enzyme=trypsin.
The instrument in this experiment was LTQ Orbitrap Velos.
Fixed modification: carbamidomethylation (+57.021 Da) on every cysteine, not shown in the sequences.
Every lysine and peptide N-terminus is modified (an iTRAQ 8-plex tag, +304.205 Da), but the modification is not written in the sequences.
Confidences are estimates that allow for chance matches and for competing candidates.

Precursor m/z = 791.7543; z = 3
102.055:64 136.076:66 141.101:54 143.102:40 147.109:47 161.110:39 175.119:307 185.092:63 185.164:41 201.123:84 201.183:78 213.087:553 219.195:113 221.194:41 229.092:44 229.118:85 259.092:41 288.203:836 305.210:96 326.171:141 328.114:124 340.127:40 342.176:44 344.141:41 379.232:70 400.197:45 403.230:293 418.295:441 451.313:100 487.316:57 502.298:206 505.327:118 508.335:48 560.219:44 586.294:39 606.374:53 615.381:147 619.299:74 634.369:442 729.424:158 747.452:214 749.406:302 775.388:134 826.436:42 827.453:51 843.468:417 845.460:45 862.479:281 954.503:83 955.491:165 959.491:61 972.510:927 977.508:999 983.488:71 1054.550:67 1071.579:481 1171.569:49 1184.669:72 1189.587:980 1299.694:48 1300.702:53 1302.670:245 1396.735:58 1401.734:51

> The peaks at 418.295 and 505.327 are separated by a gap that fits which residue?
The spacing comes out at 87.032. That corresponds to serine (S), residue mass 87.032.

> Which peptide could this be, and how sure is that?
LSEIDDPDLVENNLVDLR
P(correct): 99%

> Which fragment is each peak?
977.508 b(6), 1189.587 b(8), 972.510 y(8), 288.203 y(2), 213.087 int(DP), 1071.579 y(9), 634.369 b(3), 418.295 b(1), 843.468 y(7), 175.119 y(1), 403.230 y(3), 862.479 b(5), 1302.670 b(9), 747.452 b(4), 502.298 y(4), 955.491 y(8)-NH3, 729.424 y(6), 615.381 y(5), 326.171 int(PDL), 328.114 int(DDP), 505.327 b(2), 305.210 intact tag, 229.118 int(ID), 201.123 int(ID-CO), 954.503 y(8)-H2O, 1184.669 y(10), 1054.550 y(9)-NH3, 102.055 immonium E, 185.092 int(DP-CO), 959.491 b(6)-H2O, 1396.735 y(12), 487.316 b(2)-H2O, 1300.702 y(11) iso1, 606.374 a(3), 1401.734 b(10), 1171.569 b(8)-H2O, 1299.694 y(11), 342.176 int(NNL), 229.092 int(NN), 826.436 y(7)-NH3

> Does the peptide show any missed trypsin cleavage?
No.

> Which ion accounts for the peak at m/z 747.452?
m/z 747.452 is due to b(4), that is, the first 4 residues (LSEI), charge 1+.

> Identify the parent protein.
Acyl desaturase (PHATRDRAFT_55137, B7GCV0), residues 165 to 182.

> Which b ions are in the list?
b1, b2, b3, b4, b5, b6, b8, b9 and b10.